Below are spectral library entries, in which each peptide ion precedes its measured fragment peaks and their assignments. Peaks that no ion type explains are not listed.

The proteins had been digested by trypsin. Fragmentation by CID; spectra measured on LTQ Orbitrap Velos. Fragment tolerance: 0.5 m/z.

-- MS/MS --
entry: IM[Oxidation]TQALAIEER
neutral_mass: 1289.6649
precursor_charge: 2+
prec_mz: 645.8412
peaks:
m=304.11 i=48 "y2",
m=433.21 i=169 "y3",
m=490.15 i=88 "b4",
m=529.25 i=52 "y4-NH3",
m=589.33 i=111 "y10++",
m=599.42 i=50 "y5-H2O",
m=617.24 i=181 "y5",
m=636.70 i=999 "prec-H2O++",
m=674.42 i=66 "b6",
m=730.46 i=120 "y6",
m=745.35 i=83 "b7",
m=801.46 i=190 "y7",
m=802.48 i=61 "y7 isotope",
m=840.57 i=115 "b8-H2O",
m=858.51 i=92 "b8",
m=929.59 i=79 "y8",
m=1013.53 i=45 "y9-NH3",
m=1030.56 i=535 "y9",
m=1031.67 i=257 "y9 isotope"
Certainty: confident

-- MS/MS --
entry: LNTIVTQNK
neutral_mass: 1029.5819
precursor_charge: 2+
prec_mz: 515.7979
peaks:
m=228.10 i=31 "b2",
m=389.29 i=31 "y3",
m=424.25 i=84 "b4-H2O",
m=442.24 i=65 "b4",
m=472.29 i=62 "y4-H2O",
m=490.29 i=108 "y4",
m=491.33 i=38 "y4 isotope",
m=506.65 i=999 "prec-H2O++",
m=541.40 i=33 "b5",
m=589.33 i=195 "y5",
m=590.37 i=67 "y5 isotope",
m=642.44 i=36 "b6",
m=752.46 i=73 "b7-H2O",
m=753.50 i=155 "b7-NH3",
m=754.41 i=41 "b7-NH3 isotope",
m=803.53 i=144 "y7",
m=804.53 i=56 "y7 isotope"
Certainty: confident